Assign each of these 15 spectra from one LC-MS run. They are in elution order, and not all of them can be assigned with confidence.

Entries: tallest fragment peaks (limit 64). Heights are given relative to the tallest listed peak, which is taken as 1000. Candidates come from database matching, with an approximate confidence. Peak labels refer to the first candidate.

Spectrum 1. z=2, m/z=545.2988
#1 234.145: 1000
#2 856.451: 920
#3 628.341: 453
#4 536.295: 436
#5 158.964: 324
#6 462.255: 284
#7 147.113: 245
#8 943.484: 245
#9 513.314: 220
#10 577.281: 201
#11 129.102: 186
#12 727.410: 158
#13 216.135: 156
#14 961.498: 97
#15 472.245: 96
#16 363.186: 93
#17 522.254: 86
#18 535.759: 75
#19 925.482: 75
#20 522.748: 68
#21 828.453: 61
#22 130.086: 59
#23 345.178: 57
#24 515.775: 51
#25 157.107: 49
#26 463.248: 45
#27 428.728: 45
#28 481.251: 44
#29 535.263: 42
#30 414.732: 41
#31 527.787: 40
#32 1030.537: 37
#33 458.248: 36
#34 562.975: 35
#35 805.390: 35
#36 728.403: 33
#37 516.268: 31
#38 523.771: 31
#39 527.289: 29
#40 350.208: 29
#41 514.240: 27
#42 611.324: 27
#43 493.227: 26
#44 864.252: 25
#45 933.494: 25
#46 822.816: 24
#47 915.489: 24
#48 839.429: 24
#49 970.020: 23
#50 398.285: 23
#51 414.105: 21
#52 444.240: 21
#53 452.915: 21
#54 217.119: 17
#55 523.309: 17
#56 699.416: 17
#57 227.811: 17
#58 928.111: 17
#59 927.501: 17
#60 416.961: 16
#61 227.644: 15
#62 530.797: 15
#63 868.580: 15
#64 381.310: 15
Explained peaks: 234.145 [y2]; 856.451 [b7]; 628.341 [b5]; 536.295 [parent-H2O++]; 462.255 [y4]; 147.113 [y1]; 943.484 [b8]; 513.314 [b4]; 577.281 [y5]; 129.102 [y1-H2O]; 727.410 [b6]; 216.135 [y2-H2O]; 472.245 [b8++]; 363.186 [y3]; 828.453 [a7]; 130.086 [y1-NH3]; 345.178 [y3-H2O]; 428.728 [b7++]; 805.390 [y7]; 933.494 [y8]; 915.489 [a8]; 839.429 [b7-NH3]; 398.285 [b3]; 444.240 [y4-H2O]; 217.119 [y2-NH3]; 699.416 [a6]
Assignment: RKLDDVESK
Reliability: near certain, 99%
Other candidates: -
Elemental formula: C45H80N14O17 | Stretches of unproven order: none

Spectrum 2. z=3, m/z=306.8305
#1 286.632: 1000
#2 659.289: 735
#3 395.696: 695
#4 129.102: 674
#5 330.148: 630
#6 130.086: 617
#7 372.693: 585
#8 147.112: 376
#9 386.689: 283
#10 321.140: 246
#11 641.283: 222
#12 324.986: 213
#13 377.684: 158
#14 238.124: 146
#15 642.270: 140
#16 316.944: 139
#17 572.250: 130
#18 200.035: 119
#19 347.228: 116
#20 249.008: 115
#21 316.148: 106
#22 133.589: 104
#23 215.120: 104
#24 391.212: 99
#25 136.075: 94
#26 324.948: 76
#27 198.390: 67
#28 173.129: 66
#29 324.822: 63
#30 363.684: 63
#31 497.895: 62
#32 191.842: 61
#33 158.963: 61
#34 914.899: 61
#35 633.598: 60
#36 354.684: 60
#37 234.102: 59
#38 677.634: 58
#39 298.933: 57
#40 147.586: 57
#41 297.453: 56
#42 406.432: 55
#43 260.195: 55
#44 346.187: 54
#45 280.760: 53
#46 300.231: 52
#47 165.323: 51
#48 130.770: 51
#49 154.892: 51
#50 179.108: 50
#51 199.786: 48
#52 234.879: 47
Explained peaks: 286.632 [b4++]; 659.289 [b5]; 129.102 [y1-H2O]; 330.148 [b5++]; 130.086 [y1-NH3]; 147.112 [y1]; 386.689 [b6++]; 321.140 [b5-H2O++]; 641.283 [b5-H2O]; 377.684 [b6-H2O++]; 642.270 [b5-NH3]; 572.250 [b4]; 347.228 [y3]; 316.148 [internal DSL]; 391.212 [y6++]; 136.075 [imm. Y]; 147.586 [b2++]; 260.195 [y2]
Assignment: HRYDSLK
Reliability: near certain, 98%
Other candidates: -
Elemental formula: C40H63N13O12 | Stretches of unproven order: Y3-D4

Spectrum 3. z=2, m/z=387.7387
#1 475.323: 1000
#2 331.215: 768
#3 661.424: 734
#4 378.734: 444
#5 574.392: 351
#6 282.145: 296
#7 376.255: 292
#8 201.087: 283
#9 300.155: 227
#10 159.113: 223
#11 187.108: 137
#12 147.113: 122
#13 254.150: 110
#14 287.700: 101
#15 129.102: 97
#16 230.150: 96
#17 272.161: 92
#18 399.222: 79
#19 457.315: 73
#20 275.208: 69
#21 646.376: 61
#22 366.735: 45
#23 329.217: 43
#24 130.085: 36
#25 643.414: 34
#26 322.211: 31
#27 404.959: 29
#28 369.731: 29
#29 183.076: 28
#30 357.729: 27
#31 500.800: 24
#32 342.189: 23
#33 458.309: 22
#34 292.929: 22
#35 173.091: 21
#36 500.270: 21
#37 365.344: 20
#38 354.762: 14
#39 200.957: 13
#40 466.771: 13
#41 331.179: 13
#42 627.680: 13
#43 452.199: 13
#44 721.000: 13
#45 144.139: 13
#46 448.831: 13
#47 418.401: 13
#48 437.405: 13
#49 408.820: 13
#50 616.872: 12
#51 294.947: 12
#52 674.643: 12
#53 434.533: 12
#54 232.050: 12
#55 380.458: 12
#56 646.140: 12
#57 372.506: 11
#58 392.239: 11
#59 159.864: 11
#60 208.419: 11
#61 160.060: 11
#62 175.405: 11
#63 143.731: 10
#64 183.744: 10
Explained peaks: 475.323 [y4]; 331.215 [y6++]; 661.424 [y6]; 378.734 [parent-H2O++]; 574.392 [y5]; 282.145 [b3-H2O]; 376.255 [y3]; 201.087 [b2]; 300.155 [b3]; 159.113 [internal SV-CO]; 187.108 [internal SV]; 147.113 [y1]; 287.700 [y5++]; 129.102 [y1-H2O]; 230.150 [internal TK]; 272.161 [a3]; 399.222 [b4]; 457.315 [y4-H2O]; 275.208 [y2]; 329.217 [internal VTK]; 130.085 [y1-NH3]; 643.414 [y6-H2O]; 322.211 [y6-H2O++]; 183.076 [b2-H2O]; 173.091 [a2]; 500.270 [b5]
Assignment: (ac)-ASVVTKK
Reliability: near certain, 99%
Other candidates: -
Elemental formula: C34H63N9O11 | Stretches of unproven order: none

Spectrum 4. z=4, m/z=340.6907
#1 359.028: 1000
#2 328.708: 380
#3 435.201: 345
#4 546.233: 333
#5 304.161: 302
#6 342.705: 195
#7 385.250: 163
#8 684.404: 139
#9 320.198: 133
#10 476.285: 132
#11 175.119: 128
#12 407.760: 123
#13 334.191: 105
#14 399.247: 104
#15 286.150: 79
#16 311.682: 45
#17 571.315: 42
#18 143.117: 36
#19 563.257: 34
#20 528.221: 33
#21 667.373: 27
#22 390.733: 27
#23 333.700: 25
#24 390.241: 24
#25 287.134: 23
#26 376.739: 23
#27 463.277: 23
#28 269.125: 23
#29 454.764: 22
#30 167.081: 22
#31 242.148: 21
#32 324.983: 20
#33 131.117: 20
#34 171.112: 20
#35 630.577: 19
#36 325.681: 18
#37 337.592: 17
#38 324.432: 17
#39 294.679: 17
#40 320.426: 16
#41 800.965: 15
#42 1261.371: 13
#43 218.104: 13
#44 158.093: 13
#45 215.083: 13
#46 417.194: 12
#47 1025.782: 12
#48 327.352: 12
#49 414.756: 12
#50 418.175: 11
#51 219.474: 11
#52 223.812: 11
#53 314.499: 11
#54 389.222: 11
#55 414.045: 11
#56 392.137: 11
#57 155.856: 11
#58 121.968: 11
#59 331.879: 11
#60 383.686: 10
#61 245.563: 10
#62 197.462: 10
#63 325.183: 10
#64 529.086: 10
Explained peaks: 435.201 [y3]; 546.233 [y4-NH3]; 304.161 [y2]; 342.705 [b6++]; 684.404 [b6]; 175.119 [y1]; 334.191 [b6-NH3++]; 399.247 [b7++]; 286.150 [y2-H2O]; 571.315 [b5]; 143.117 [internal GI-CO]; 563.257 [y4]; 667.373 [b6-NH3]; 390.733 [b7-NH3++]; 333.700 [b6-H2O++]; 390.241 [b7-H2O++]; 287.134 [y2-NH3]; 463.277 [b8++]; 454.764 [b8-NH3++]; 242.148 [internal LQ]; 171.112 [internal GI]; 218.104 [y3++]; 158.093 [y1-NH3]; 417.194 [y3-H2O]; 418.175 [y3-NH3]
Assignment: KKEQGILQMER
Reliability: near certain, 99%
Other candidates: -
Elemental formula: C57H102N18O18S | Stretches of unproven order: K1-G5

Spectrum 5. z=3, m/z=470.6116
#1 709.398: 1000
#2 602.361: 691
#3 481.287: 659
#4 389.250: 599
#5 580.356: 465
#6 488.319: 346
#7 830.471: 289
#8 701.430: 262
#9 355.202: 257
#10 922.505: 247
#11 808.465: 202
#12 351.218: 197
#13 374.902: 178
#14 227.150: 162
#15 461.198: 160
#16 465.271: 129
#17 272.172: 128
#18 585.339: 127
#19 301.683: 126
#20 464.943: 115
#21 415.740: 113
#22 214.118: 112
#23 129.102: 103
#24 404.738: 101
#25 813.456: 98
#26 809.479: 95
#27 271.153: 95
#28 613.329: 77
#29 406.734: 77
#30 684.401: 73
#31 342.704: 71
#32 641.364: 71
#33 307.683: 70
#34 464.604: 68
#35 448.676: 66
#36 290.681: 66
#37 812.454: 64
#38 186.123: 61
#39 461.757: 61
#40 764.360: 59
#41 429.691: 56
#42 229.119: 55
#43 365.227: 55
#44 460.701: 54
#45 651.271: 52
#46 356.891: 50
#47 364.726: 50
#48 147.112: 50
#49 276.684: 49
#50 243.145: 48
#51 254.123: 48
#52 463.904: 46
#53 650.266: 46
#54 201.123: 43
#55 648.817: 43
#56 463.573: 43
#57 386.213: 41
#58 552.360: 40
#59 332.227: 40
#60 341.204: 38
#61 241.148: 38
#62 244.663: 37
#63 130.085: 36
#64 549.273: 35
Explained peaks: 709.398 [b6]; 602.361 [y6]; 481.287 [b4]; 389.250 [y4]; 580.356 [b5]; 488.319 [y5]; 830.471 [y8]; 701.430 [y7]; 355.202 [b6++]; 922.505 [b8]; 808.465 [b7]; 351.218 [y7++]; 465.271 [y9++]; 585.339 [y6-NH3]; 301.683 [y6++]; 464.943 [parent-H2O+++ 13C]; 415.740 [y8++]; 214.118 [internal VN]; 129.102 [y1-H2O]; 404.738 [b7++]; 271.153 [b2]; 406.734 [y8-H2O++]; 684.401 [y7-NH3]; 342.704 [y7-NH3++]; 464.604 [parent-H2O+++]; 290.681 [b5++]; 812.454 [y8-H2O]; 186.123 [internal GK]; 461.757 [b8++]; 229.119 [internal VE]; 147.112 [y1]; 243.145 [internal GGK]; 254.123 [b2-NH3]; 201.123 [internal VE-CO]; 552.360 [a5]; 332.227 [y3]; 241.148 [b4++]; 244.663 [y5++]; 130.085 [y1-NH3]
Assignment: NRPLVEVNVGGKK
Reliability: near certain, 99%
Other candidates: -
Elemental formula: C61H108N20O18 | Stretches of unproven order: N1-R2, P3-L4, G11-K12

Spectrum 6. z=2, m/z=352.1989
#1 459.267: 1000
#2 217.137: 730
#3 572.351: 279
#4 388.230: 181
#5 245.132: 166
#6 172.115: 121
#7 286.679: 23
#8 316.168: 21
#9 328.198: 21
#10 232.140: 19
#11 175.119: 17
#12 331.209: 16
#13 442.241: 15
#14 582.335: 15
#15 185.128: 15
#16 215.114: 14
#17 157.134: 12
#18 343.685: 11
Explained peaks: 459.267 [y5]; 217.137 [a2]; 572.351 [y6]; 388.230 [y4]; 245.132 [b2]; 286.679 [y6++]; 316.168 [b3]; 232.140 [y2]; 175.119 [y1]; 331.209 [y3]; 442.241 [y5-NH3]; 185.128 [internal LA]; 215.114 [y2-NH3]; 157.134 [internal LA-CO]; 343.685 [parent-NH3++]
Assignment: MLAGVGR
Reliability: near certain, 99%
Other candidates: -
Elemental formula: C29H54N10O8S | Stretches of unproven order: none

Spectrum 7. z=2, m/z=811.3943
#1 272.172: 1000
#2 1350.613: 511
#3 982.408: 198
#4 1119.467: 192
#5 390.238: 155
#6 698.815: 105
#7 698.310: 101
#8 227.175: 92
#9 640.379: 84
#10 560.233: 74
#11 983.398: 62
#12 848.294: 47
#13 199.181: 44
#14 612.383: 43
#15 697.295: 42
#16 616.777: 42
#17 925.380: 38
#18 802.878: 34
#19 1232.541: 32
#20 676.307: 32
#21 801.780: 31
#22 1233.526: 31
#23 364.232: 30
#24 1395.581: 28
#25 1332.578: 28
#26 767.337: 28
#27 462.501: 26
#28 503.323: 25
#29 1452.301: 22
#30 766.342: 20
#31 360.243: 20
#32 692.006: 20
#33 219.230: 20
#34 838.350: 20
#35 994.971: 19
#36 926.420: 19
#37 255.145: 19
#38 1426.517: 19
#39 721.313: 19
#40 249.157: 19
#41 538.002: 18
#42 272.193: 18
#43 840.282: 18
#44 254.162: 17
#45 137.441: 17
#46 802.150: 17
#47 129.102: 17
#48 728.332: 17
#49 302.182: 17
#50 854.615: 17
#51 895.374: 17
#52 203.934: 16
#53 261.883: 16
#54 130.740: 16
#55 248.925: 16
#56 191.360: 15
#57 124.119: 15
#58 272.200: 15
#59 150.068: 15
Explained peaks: 272.172 [y2]; 1350.613 [b11]; 982.408 [y8]; 1119.467 [y9]; 390.238 [b3]; 698.815 [y11++ 13C]; 698.310 [y11++]; 227.175 [b2]; 640.379 [b5]; 560.233 [y9++]; 199.181 [a2]; 612.383 [a5]; 616.777 [y10++]; 925.380 [y7]; 802.878 [parent-NH3++]; 1232.541 [y10]; 503.323 [b4]; 838.350 [y6]; 255.145 [y2-NH3]; 254.162 [y2-H2O]
Assignment: LIYIHGSQYC(cam)DPR
Reliability: near certain, 99%
Other candidates: -
Elemental formula: C72H108N20O21S | Stretches of unproven order: Q8-D11, P12-R13

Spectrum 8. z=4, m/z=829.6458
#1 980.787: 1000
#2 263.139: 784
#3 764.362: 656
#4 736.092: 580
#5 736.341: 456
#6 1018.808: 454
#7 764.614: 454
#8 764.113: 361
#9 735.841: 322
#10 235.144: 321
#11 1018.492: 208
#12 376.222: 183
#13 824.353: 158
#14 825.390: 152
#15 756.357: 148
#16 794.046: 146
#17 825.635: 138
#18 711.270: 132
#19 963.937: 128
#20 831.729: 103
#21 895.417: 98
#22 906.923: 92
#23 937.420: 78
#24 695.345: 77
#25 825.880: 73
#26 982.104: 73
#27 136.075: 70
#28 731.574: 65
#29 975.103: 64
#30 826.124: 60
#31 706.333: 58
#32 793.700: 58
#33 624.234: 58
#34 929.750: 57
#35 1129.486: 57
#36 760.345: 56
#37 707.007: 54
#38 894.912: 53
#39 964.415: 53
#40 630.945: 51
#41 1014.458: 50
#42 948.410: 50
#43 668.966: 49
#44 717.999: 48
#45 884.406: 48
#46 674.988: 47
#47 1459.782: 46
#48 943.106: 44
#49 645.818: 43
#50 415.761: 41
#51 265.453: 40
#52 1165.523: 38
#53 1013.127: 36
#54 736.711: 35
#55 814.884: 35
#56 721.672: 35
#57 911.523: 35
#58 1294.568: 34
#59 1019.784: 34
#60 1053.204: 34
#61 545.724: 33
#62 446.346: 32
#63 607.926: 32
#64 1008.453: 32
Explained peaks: 980.787 [y26+++]; 263.139 [b2]; 764.362 [y13++]; 736.092 [y26++++ 13C]; 736.341 [y26++++ 13C2]; 764.113 [y27++++]; 735.841 [y26++++]; 235.144 [a2]; 1018.492 [y27+++]; 376.222 [b3]; 824.353 [y7]; 825.390 [parent-NH3++++]; 825.635 [parent-NH3++++ 13C]; 711.270 [y6]; 963.937 [y16++]; 895.417 [b16++ 13C]; 695.345 [b13++]; 825.880 [parent-NH3++++ 13C2]; 136.075 [imm. Y]; 826.124 [parent-NH3++++ 13C3]; 793.700 [b21+++]; 624.234 [y5]; 894.912 [b16++]; 674.988 [b18+++]; 645.818 [b12++]; 721.672 [y18+++]
Assignment: YVLPGHEGSVNHVDFHPHQDIILSC(cam)SSDR
Reliability: very likely, 90%
Other candidates: -
Elemental formula: C144H215N43O46S | Stretches of unproven order: Y1-V2, P4-N11, D14-H16, P17-H18, Q19-I21, C25-R29

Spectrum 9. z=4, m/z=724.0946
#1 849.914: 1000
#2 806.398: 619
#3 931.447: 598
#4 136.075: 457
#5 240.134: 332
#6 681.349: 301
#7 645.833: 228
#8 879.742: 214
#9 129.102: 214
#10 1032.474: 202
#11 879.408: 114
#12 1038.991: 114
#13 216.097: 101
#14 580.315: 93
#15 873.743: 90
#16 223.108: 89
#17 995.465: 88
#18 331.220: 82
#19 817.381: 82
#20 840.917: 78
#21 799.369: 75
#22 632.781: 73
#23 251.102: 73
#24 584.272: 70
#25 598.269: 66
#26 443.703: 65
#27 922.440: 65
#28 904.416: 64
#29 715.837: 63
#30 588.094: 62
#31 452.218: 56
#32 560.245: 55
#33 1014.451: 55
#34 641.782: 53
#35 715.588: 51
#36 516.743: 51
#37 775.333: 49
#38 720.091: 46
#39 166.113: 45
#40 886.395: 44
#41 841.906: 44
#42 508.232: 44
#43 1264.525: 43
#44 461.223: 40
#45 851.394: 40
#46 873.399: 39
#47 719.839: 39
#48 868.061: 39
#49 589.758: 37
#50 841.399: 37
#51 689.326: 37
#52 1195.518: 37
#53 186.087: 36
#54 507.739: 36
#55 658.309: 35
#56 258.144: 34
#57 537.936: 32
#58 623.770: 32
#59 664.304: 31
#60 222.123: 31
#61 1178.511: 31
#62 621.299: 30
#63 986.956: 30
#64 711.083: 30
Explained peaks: 849.914 [y15++]; 806.398 [y14++]; 931.447 [y16++]; 136.075 [imm. Y]; 240.134 [b2-H2O]; 681.349 [y12++]; 645.833 [y11++]; 879.742 [y23+++ 13C]; 1032.474 [b9]; 879.408 [y23+++]; 1038.991 [y18++]; 216.097 [internal QS]; 580.315 [y10++]; 223.108 [internal YS-CO]; 995.465 [y17++]; 331.220 [y2]; 817.381 [b7]; 840.917 [y15-H2O++]; 799.369 [b7-H2O]; 632.781 [b11-H2O++]; 251.102 [internal YS]; 598.269 [b10++]; 443.703 [b8-H2O++]; 922.440 [y16-H2O++]; 904.416 [b8]; 452.218 [b4-NH3]; 560.245 [internal PNYGQ]; 1014.451 [b9-H2O]; 641.782 [b11++]; 516.743 [b9++]; 720.091 [parent-NH3++++ 13C]; 166.113 [y2++]; 886.395 [b8-H2O]; 841.906 [y15-NH3++ 13C]; 508.232 [b9-NH3++]; 719.839 [parent-NH3++++]; 589.758 [b10-NH3++]; 841.399 [y15-NH3++]; 689.326 [b6]; 186.087 [internal GQ]; 507.739 [b9-H2O++]; 258.144 [b2]; 537.936 [y14+++]; 1178.511 [b10-NH3]; 621.299 [y16+++]; 986.956 [y17-NH3++]
Assignment: EKPNYGQSQYSYSAMSNLVTQADRR
Reliability: very likely, 90%
Other candidates: -
Elemental formula: C122H189N37O43S | Stretches of unproven order: E1-K2, P3-G6, Y12-S13, S16-D23

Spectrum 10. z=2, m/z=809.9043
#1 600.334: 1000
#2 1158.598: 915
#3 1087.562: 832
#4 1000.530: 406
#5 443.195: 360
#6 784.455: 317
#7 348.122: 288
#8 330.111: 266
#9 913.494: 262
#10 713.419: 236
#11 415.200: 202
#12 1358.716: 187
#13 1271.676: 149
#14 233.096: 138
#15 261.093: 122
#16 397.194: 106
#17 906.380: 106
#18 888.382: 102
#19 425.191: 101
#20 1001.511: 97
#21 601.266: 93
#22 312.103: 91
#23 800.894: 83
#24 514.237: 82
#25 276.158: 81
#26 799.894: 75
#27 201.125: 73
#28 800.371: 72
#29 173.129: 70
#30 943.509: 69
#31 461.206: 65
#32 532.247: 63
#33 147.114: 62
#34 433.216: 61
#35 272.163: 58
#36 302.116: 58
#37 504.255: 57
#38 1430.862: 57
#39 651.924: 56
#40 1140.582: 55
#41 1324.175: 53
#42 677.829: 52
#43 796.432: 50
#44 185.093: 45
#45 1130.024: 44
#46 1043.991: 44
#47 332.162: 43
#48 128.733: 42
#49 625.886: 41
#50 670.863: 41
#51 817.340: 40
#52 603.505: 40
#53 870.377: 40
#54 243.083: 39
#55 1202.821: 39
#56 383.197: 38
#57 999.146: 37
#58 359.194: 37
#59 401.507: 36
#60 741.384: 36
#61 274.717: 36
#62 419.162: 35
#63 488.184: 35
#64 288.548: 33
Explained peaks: 600.334 [y5]; 1158.598 [y11]; 1087.562 [y10]; 1000.530 [y9]; 443.195 [b4-H2O]; 784.455 [y7]; 348.122 [b3]; 330.111 [b3-H2O]; 913.494 [y8]; 713.419 [y6]; 1358.716 [y13]; 1271.676 [y12]; 233.096 [a2]; 261.093 [b2]; 906.380 [b9]; 888.382 [b9-H2O]; 601.266 [b6-H2O]; 800.894 [parent-H2O++]; 514.237 [b5-H2O]; 276.158 [y2]; 201.125 [internal SI]; 173.129 [internal SI-CO]; 461.206 [b4]; 532.247 [b5]; 147.114 [y1]; 1140.582 [y11-H2O]; 332.162 [internal MSI]; 670.863 [y13-H2O++]; 817.340 [b8-H2O]; 243.083 [b2-H2O]; 359.194 [internal SIAS]
Assignment: EMSIASSEALPQVEK
Reliability: near certain, 99%
Other candidates: -
Elemental formula: C68H115N17O26S | Stretches of unproven order: E1-M2, P11-V13

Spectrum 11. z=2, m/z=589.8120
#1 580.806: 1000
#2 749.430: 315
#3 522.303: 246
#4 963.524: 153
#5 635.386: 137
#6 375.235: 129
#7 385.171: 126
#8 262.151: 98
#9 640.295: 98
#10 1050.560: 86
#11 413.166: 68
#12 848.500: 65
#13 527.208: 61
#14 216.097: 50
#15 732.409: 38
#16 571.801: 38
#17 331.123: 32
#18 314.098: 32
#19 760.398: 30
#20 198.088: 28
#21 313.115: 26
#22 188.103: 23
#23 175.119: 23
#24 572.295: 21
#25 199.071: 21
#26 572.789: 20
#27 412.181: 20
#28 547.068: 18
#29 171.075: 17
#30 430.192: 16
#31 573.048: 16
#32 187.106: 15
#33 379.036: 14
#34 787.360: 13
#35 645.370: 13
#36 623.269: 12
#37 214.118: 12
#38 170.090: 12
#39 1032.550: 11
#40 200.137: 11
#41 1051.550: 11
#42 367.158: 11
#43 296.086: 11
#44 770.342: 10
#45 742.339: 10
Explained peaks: 580.806 [parent-H2O++]; 749.430 [y6]; 522.303 [y4]; 963.524 [y8]; 635.386 [y5]; 375.235 [y3]; 262.151 [y2]; 640.295 [b6-NH3]; 1050.560 [y9]; 413.166 [b4-NH3]; 848.500 [y7]; 527.208 [b5-NH3]; 216.097 [b2]; 732.409 [y6-NH3]; 331.123 [b3]; 314.098 [b3-NH3]; 198.088 [b2-H2O]; 313.115 [b3-H2O]; 188.103 [a2]; 175.119 [y1]; 199.071 [b2-NH3]; 412.181 [b4-H2O]; 430.192 [b4]; 787.360 [b7-NH3]; 214.118 [internal VN]; 1032.550 [y9-H2O]
Assignment: QSDVNLFLSR
Reliability: near certain, 99%
Other candidates: -
Elemental formula: C51H83N15O17 | Stretches of unproven order: none

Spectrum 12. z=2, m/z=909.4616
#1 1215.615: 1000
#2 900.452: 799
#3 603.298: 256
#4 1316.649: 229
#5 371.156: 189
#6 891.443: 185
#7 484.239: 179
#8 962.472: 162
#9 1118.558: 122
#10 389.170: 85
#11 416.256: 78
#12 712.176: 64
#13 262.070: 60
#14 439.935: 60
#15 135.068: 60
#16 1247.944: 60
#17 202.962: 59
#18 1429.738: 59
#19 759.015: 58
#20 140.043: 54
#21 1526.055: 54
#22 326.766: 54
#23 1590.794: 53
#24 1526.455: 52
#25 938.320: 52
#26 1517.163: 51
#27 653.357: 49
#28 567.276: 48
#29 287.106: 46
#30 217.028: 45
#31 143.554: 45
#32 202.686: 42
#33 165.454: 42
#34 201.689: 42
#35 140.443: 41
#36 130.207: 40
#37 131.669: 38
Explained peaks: 1215.615 [y12]; 900.452 [parent-H2O++]; 603.298 [b6]; 1316.649 [y13]; 371.156 [b4-H2O]; 484.239 [b5-H2O]; 962.472 [y9]; 1118.558 [y11]; 389.170 [b4]; 1429.738 [y14]
Assignment: (ac)-ATSSLTPGVSLDENGSIK
Reliability: very likely, 90%
Other candidates: -
Elemental formula: C76H128N20O31 | Stretches of unproven order: A1-S4, G8-V9, S10-K18

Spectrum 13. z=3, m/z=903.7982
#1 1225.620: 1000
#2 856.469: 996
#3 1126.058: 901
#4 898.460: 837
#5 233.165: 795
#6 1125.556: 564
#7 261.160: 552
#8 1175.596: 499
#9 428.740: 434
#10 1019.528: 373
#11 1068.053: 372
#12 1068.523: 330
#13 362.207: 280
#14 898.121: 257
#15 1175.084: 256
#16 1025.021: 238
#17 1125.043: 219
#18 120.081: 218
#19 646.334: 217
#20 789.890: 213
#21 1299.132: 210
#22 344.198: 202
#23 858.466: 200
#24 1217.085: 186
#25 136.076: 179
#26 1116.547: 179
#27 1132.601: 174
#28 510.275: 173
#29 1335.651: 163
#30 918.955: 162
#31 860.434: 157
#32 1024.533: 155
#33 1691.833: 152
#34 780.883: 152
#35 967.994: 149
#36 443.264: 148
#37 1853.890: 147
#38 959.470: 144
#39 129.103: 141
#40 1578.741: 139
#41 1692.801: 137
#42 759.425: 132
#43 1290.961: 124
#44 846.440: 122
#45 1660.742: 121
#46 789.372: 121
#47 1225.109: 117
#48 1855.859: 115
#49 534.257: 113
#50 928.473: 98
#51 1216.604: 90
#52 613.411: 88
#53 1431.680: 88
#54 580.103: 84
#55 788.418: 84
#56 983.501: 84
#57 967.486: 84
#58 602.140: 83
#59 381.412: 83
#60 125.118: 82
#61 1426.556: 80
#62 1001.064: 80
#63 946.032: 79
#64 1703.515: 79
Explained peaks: 856.469 [y7]; 233.165 [a2]; 261.160 [b2]; 428.740 [y7++]; 1019.528 [y8]; 362.207 [b3]; 898.121 [parent-NH3+++]; 1125.043 [y19++]; 120.081 [imm. F]; 646.334 [y5]; 344.198 [b3-H2O]; 136.076 [imm. Y]; 1116.547 [y19-NH3++]; 1132.601 [y9]; 510.275 [y8++]; 918.955 [b16-NH3++]; 780.883 [b14-NH3++]; 967.994 [y16++ 13C]; 443.264 [b4-H2O]; 1853.890 [b16]; 759.425 [y6]; 1225.109 [y21++]; 1216.604 [y21-NH3++]; 788.418 [y13++]; 967.486 [y16++]
Assignment: IFTVDSLQDDLKSDIYPLIC(cam)TPR
Reliability: very likely, 90%
Other candidates: -
Elemental formula: C121H193N29O39S | Stretches of unproven order: I1-F2, D5-L7, Q8-D10, L11-D14, I19-R23

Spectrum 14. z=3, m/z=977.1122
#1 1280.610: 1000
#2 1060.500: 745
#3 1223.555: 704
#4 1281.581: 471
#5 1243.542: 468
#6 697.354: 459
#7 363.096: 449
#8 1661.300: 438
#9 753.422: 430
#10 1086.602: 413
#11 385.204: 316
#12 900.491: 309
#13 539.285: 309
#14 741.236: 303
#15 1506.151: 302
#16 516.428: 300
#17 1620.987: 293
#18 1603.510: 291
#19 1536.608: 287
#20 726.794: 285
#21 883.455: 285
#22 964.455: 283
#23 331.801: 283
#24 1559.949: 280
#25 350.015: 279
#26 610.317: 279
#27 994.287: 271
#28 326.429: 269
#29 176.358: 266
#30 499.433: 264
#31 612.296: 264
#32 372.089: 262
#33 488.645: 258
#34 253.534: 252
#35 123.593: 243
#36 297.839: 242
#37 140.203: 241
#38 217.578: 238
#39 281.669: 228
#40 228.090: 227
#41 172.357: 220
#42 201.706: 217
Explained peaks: 1280.610 [y11]; 1060.500 [y9]; 1223.555 [y10]; 697.354 [b7]; 363.096 [internal SC(cam)D]; 753.422 [y7]; 900.491 [y8]; 539.285 [y5]; 883.455 [y8-NH3]; 612.296 [y10++]
Assignment: VSPELGNVC(cam)FASC(cam)DLGYC(cam)FTLSSFAK
Reliability: very likely, 90%
Other candidates: -
Elemental formula: C129H193N31O41S3 | Stretches of unproven order: V1-N7, V8-L15, T20-L21, S22-K26

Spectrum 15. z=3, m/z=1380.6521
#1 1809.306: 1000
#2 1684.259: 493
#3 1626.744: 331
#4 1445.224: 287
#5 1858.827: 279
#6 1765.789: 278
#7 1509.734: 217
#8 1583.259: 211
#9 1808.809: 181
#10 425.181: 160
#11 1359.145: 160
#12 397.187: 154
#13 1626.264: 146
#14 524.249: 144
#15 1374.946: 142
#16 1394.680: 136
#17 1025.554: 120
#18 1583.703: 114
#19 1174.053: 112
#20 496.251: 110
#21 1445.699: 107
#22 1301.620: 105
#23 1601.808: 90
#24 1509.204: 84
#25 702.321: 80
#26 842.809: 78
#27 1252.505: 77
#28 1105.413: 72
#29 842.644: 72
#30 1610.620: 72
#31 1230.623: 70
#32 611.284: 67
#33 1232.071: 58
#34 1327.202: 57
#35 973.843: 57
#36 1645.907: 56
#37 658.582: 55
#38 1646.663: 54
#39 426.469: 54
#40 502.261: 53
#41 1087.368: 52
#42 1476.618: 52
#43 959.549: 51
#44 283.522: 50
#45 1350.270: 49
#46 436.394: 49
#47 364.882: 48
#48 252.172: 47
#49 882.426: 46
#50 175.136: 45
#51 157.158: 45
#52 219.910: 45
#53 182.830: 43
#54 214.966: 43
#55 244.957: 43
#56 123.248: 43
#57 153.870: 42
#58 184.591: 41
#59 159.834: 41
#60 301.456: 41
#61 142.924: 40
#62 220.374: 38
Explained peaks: 1808.809 [y32++]; 425.181 [b4]; 397.187 [a4]; 1626.264 [y29++]; 524.249 [b5]; 1374.946 [parent-NH3+++]; 1025.554 [y9]; 496.251 [a5]; 1509.204 [y27++]; 1252.505 [b11]; 611.284 [b6]
Assignment: GYGFVSYDSFETADAAIEAMNNQFLMNKPITVSYAFK
Reliability: toss-up, 60%
Other candidates: -

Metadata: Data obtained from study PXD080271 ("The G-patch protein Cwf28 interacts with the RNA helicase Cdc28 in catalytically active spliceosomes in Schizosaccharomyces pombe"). Biological source: Schizosaccharomyces pombe. The study asks which proteins associate with the essential fission yeast G-patch protein Cwf28, to place it within the spliceosome. Native Cwf28-containing complexes were isolated by tandem affinity purification from a TAP-tagged strain and identified by LC-MS/MS. Two biological replicates were each measured in technical duplicate, with no control pulldown. Digestion of the proteins employed trypsin. Instrument = LTQ Orbitrap Elite; fragmentation = HCD.